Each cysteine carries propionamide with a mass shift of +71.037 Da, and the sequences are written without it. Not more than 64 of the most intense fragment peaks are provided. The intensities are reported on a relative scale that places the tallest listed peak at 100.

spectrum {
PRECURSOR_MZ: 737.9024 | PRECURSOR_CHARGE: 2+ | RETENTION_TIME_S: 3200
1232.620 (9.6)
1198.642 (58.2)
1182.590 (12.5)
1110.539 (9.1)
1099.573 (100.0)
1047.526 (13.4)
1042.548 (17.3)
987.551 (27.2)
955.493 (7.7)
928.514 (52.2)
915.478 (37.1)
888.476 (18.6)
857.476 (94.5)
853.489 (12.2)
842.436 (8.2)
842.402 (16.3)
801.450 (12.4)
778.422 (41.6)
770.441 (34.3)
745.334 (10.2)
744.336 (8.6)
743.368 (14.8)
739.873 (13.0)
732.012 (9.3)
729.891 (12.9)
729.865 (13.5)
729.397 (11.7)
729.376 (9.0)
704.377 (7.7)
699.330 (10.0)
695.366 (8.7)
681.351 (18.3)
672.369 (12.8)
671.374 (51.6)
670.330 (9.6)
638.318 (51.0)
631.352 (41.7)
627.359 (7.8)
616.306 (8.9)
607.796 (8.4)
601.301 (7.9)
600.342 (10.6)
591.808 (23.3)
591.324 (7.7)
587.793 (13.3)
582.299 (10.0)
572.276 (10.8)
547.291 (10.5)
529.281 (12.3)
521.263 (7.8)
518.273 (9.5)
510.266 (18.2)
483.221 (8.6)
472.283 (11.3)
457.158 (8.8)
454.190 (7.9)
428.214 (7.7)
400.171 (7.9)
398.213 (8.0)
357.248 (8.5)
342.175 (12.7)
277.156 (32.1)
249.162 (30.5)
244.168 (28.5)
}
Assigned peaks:
1099.573 y11
857.476 y8
1198.642 y12
928.514 y9
671.374 y6
770.441 y7
277.156 b2
249.162 a2
244.168 y2
681.351 y13++
1042.548 y10
529.281 b5-H2O
472.283 y4
600.342 y5
547.291 b5
729.376 precursor-NH3++
357.248 y3
601.301 b6-NH3
428.214 int AQDI
Matches:
1. IYVGNASVAQDIPK, probability 0.99
Modifications: none | Monoisotopic mass: 1473.7827 Da | Precursor error: +5.1 ppm | Matched intensity: 48% | Backbone bonds with an ion: 12 of 13 | Protein: Dual specificity protein phosphatase 3 (DUSP3, P51452) | Measured neutral mass: 1473.790 Da | Residues the ladder does not order: P13-K14

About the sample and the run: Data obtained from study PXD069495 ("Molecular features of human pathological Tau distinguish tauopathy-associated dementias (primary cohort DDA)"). Organism: Homo sapiens. Conditions of this sample: material: cerebral cortex; clinical group: chronic traumatic encephalopathy; extract: sarkosyl-insoluble fraction. The protease used was trypsin. Analysis was carried out on timsTOF Pro.